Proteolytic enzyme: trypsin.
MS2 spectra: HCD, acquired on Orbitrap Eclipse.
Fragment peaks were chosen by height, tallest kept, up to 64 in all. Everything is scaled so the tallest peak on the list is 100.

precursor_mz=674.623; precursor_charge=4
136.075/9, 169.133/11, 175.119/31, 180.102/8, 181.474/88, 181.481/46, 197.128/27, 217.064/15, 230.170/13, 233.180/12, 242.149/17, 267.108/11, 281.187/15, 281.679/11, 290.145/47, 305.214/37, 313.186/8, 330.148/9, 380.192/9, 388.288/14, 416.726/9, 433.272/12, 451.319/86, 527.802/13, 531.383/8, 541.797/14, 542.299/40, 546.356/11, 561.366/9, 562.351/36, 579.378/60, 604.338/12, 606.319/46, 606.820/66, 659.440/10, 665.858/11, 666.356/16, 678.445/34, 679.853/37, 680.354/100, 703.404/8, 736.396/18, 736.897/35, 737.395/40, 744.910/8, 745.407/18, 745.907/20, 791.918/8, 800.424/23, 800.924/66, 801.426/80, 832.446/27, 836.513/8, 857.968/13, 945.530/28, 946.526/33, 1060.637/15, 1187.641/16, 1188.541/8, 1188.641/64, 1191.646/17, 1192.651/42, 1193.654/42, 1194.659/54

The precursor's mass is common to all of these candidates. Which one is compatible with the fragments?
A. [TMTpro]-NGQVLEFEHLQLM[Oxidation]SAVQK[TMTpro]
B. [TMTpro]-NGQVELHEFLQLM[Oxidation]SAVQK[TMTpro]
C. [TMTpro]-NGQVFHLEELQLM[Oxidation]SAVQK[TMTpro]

B: [TMTpro]-NGQVELHEFLQLM[Oxidation]SAVQK[TMTpro].

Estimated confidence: 0.99
Matched peaks: 451.32 is y1, 606.82 is b8^2+ isotope, 579.38 is y2, 606.32 is b8^2+, 679.85 is b9^2+, 305.21 is whole tag, 562.35 is y2-17, 678.45 is y3, 946.53 is b6 isotope, 945.53 is b6, 832.45 is b5, 800.42 is b11^2+, 736.40 is b10^2+, 541.80 is b7^2+, 604.34 is b3, 281.68 is y2-17^2+, 561.37 is y2-18, 380.19 is internal-ELH, 703.40 is b4, 836.51 is y5, 791.92 is b11-17^2+